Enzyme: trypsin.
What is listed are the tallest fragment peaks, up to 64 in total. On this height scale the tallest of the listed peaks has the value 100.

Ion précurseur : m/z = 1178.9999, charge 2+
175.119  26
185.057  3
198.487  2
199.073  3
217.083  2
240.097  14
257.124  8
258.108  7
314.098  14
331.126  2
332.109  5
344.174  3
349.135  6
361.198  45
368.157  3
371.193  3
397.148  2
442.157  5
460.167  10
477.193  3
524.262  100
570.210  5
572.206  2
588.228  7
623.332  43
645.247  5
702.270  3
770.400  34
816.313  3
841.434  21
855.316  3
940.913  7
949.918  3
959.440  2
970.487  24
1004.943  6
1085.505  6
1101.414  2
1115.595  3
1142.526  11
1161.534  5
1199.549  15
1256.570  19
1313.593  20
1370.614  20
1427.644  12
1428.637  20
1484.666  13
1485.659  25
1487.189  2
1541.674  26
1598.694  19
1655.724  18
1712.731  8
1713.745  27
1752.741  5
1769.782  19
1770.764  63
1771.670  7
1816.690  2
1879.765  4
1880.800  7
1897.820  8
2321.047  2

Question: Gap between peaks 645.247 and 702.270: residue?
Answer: With a residue mass of 57.021, glycine (G) matches the gap of 57.023.

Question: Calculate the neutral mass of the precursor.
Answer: 2355.985 Da, obtained as 2 × (m/z − 1.00728).

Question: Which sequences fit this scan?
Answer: DSEQQGGGGGGGGGGGGDEAFVYWR
Est. probability: 99%

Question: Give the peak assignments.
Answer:
y1: 175.119
b2-H2O: 185.057
SE-H2O internal: 199.073
SE internal: 217.083
EQ-H2O internal: 240.097
QQ internal: 257.124
EQ internal: 258.108
b3-H2O: 314.098
b3: 332.109
y2-NH3: 344.174
y2: 361.198
b4-H2O: 442.157
b4: 460.167
y3: 524.262
b5-H2O: 570.210
b5: 588.228
y4: 623.332
b6: 645.247
b7: 702.270
y5: 770.400
b9: 816.313
y6: 841.434
b10-H2O: 855.316
y7: 970.487
y22-NH3 2+: 1004.943
y8: 1085.505
b14: 1101.414
y9: 1142.526
y10: 1199.549
y11: 1256.570
y12: 1313.593
y13: 1370.614
y14: 1427.644
y14 isotope: 1428.637
y15: 1484.666
y16: 1541.674
y17: 1598.694
y18: 1655.724
y19: 1712.731
y20-NH3: 1752.741
y20: 1769.782
b22-NH3: 1816.690
y21-NH3: 1880.800
y21: 1897.820

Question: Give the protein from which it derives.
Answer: ESCRT-II complex subunit VPS25 (SMACR_06323, A0A8S9A217), residues 135 to 159.

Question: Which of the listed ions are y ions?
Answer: y1, y2, y3, y4, y5, y6, y7, y8, y9, y10, y11, y12, y13, y14, y15, y16, y17, y18, y19, y20 and y21.